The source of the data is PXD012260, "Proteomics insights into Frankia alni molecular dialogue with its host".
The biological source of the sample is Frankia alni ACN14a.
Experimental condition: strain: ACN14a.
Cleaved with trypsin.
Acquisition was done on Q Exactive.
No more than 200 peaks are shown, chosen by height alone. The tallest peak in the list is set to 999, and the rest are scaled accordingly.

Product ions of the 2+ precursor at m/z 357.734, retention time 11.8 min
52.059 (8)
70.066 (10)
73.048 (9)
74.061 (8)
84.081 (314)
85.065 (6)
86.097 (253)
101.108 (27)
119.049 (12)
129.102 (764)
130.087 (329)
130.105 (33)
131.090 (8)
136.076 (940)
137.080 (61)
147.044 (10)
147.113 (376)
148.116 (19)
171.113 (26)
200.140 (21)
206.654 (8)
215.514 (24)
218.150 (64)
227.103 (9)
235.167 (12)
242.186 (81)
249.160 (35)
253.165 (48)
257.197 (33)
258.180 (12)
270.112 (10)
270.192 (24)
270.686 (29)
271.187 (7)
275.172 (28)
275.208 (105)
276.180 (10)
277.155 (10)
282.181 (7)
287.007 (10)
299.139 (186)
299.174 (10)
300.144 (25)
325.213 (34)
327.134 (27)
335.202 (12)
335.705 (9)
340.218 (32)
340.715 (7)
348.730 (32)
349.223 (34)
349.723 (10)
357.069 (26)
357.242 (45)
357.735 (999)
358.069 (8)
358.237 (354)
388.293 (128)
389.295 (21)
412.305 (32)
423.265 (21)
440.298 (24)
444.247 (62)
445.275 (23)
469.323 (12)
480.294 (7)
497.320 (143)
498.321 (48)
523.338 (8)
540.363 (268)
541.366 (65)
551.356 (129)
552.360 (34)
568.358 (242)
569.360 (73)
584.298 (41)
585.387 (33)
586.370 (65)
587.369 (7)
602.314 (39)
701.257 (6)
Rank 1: LRGLGAK [98%]
Elemental formula: C31H59N11O8
Monoisotopic mass: 713.4548 Da
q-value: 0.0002
From protein: Integration host factor-like protein (Partial) putative coiled-coil domain (FRAAL5232, Q0RF83)
Residues: 94-100
Peaks accounted for: 147.11 y1 | 218.15 y2 | 275.17 y3 | 445.28 y5 | 270.19 b2 | 440.30 b4 | 497.32 b5 | 249.16 b5++ | 568.36 b6 | 129.10 y1-H2O | 130.09 y1-NH3 | 200.14 y2-H2O | 253.17 b2-NH3 | 480.29 b5-NH3 | 412.31 a4 | 469.32 a5 | 540.36 a6 | 348.73 p-H2O++ | 349.22 p-NH3++ | 357.74 p++ | 299.17 GLGA internal | 84.08 immonium K-NH3 | 86.10 immonium L/I | 101.11 immonium K | 130.11 y1-H2O isotope | 131.09 y1-NH3 isotope | 148.12 y1 isotope | 349.72 p-NH3++ isotope | 358.24 p++ isotope | 498.32 b5 isotope | 541.37 a6 isotope | 569.36 b6 isotope